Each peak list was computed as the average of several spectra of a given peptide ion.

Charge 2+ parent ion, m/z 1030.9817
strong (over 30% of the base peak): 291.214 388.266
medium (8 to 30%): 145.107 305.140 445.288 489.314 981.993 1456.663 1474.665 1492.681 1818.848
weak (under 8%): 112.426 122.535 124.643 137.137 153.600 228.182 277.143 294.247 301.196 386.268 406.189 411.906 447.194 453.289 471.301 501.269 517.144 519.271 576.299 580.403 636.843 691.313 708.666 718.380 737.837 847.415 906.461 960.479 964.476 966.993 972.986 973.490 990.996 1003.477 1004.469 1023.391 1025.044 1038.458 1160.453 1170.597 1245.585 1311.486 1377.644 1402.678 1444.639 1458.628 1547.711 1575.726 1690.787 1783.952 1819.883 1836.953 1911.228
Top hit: [iTRAQ4plex]-C[Carbamidomethyl]TLGDRSS[Phospho]LENDTPK[iTRAQ4plex] (confidence 55%); alternatively [iTRAQ4plex]-C[Carbamidomethyl]TLGDRS[Phospho]SLENDTPK[iTRAQ4plex] (confidence 45%)
Too few site-determining ions to place the modification firmly.
Taxon: Mus musculus
Peak identities (best match): {"intact tag": 145.107, "a1": 277.143, "y1": 291.214, "b1": 305.140, "y2": 388.266, "b2": 406.189, "y3-H2O": 471.301, "y3": 489.314, "b3-H2O": 501.269, "b3": 519.271, "b4": 576.299, "y10-H3PO4(2+)": 636.843, "b5": 691.313, "y5": 718.380, "b12-H3PO4(2+)": 737.837, "b6": 847.415, "parent-H3PO4(2+)": 981.993, "b8-H3PO4": 1003.477, "b8-H3PO4 M+1": 1004.469, "b10-H3PO4": 1245.585, "b12-H3PO4": 1474.665, "b13-H3PO4": 1575.726}

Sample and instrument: Sample species: Mus musculus. MS/MS fragmentation: HCD.